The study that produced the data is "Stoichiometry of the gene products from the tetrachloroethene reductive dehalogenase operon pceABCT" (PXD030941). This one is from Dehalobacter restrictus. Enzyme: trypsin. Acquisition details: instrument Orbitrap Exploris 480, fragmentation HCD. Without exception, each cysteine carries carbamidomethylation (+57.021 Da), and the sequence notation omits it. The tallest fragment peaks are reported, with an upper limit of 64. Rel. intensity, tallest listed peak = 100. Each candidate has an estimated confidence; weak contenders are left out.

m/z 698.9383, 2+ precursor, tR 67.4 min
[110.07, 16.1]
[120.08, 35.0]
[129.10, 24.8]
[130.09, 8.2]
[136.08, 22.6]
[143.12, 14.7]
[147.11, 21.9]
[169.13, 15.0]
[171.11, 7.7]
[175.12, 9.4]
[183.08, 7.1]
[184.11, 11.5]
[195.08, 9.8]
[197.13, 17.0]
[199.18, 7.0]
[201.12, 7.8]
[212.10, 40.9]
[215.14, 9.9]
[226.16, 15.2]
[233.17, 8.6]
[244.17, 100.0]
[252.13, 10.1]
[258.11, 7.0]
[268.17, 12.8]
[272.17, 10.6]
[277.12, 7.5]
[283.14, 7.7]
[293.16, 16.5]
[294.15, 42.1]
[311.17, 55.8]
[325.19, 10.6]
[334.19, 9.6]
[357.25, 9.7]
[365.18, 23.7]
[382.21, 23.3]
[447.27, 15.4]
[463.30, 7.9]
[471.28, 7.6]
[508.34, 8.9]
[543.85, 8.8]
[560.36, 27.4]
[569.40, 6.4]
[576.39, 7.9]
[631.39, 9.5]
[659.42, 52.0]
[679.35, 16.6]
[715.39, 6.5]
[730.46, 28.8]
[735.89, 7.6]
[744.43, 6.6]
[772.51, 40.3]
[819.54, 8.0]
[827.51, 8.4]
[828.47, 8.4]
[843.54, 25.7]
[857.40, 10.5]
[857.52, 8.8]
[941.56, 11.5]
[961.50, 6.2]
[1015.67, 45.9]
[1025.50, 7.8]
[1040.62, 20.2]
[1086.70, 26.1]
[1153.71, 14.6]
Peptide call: NPVAPVHILVIPK
Chance of being right: 50%
Alternative assignments: NPVAPVHLLVIPK [50%]
These differ only by I and L, which have the same mass.
What each peak is (first sequence): {"147.11": "y1", "244.17": "y2", "357.25": "y3", "569.40": "y5", "819.54": "y7", "1015.67": "y9", "508.34": "y9²⁺", "1086.70": "y10", "543.85": "y10²⁺", "212.10": "b2", "311.17": "b3", "382.21": "b4", "715.39": "b7", "828.47": "b8", "941.56": "b9", "471.28": "b9²⁺", "1040.62": "b10", "1153.71": "b11", "129.10": "y1-H2O", "130.09": "y1-NH3", "226.16": "y2-H2O", "195.08": "b2-NH3", "293.16": "b3-H2O", "294.15": "b3-NH3", "365.18": "b4-NH3", "184.11": "a2", "143.12": "int. VA-CO", "169.13": "int. PV-CO", "171.11": "int. VA", "197.13": "int. PV", "268.17": "int. PVA", "334.19": "int. PVH", "447.27": "int. PVHI", "463.30": "int. VHIL", "560.36": "int. PVHIL", "659.42": "int. PVHILV", "110.07": "H immonium"}